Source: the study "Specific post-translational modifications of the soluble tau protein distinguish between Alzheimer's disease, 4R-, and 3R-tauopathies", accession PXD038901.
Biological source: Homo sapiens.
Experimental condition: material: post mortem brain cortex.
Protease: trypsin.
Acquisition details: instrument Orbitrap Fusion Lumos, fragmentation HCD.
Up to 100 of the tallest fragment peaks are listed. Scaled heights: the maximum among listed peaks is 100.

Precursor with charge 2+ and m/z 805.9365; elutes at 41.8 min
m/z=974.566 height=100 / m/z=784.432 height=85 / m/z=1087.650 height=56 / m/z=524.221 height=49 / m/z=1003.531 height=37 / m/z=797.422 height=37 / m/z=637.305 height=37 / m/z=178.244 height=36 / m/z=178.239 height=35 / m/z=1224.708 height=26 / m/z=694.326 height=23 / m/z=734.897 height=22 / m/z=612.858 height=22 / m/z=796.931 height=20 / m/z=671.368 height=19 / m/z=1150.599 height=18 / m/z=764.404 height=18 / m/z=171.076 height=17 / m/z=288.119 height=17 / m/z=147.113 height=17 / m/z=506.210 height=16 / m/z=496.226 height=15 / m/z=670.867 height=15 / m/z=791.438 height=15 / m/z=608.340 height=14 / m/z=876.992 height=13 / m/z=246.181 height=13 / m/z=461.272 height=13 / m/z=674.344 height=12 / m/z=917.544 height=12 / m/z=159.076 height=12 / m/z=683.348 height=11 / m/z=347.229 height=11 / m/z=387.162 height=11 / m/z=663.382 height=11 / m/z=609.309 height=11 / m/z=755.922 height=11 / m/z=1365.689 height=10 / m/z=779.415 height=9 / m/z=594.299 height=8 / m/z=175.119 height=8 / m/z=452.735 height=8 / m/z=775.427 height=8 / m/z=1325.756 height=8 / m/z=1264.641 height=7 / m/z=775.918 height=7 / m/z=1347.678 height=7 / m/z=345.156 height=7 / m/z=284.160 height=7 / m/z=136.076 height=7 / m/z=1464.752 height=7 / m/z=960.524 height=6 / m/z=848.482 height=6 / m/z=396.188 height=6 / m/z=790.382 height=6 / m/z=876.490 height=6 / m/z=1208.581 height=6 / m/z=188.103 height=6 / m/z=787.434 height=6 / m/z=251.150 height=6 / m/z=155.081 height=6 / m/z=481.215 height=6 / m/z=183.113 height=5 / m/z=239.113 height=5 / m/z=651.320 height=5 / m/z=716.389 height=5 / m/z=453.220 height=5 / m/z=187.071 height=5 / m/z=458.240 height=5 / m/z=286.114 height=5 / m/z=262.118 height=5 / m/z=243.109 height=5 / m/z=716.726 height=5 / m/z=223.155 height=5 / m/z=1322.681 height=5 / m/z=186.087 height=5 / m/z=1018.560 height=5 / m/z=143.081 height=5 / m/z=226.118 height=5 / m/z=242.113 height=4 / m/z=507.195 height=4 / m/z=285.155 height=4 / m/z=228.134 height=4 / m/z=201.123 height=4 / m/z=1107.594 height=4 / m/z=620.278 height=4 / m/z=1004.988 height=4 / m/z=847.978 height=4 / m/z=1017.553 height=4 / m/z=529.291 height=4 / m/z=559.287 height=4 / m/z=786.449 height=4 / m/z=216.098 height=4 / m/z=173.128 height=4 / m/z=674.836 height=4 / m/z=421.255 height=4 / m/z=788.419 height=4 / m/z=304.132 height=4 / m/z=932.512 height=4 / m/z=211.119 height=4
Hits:
#1 [Carbamyl]-GGQTHLGLPVFNTVK (confidence 75%)
Measured neutral mass: 1609.858 Da
Peak assignments: 147.113 [y1] | 173.128 [internal-TV-28] | 183.113 [internal-TV-18] | 186.087 [internal-GQ] | 188.103 [internal-NT-28] | 201.123 [internal-TV] | 211.119 [internal-TH-28] | 216.098 [internal-NT] | 223.155 [internal-HL-28] | 239.113 [internal-TH] | 246.181 [y2] | 251.150 [internal-HL] | 262.118 [internal-FN] | 286.114 [b3] | 347.229 [y3] | 387.162 [b4] | 421.255 [internal-HLGL] | 452.735 [b9(2+)] | 458.240 [internal-PVFN] | 461.272 [y4] | 496.226 [a5] | 506.210 [b5-18] | 507.195 [b5-17] | 524.221 [b5] | 559.287 [internal-PVFNT] | 608.340 [y5] | 609.309 [a6] | 612.858 [y11(2+)] | 620.278 [b6-17] | 637.305 [b6] | 663.382 [y12(2+)] | 674.344 [b13-18(2+)] | 674.836 [b13-17(2+)] | 683.348 [b13(2+)] | 694.326 [b7] | 755.922 [y14(2+)] | 786.449 [y7-18] | 787.434 [y7-17] | 790.382 [b8-17] | 796.931 [precursor-18(2+)] | 797.422 [precursor-17(2+)] | 917.544 [y8] | 974.566 [y9] | 1003.531 [b10] | 1087.650 [y10] | 1150.599 [b11] | 1224.708 [y11] | 1264.641 [b12] | 1325.756 [y12] | 1347.678 [b13-18] | 1365.689 [b13] | 1464.752 [b14]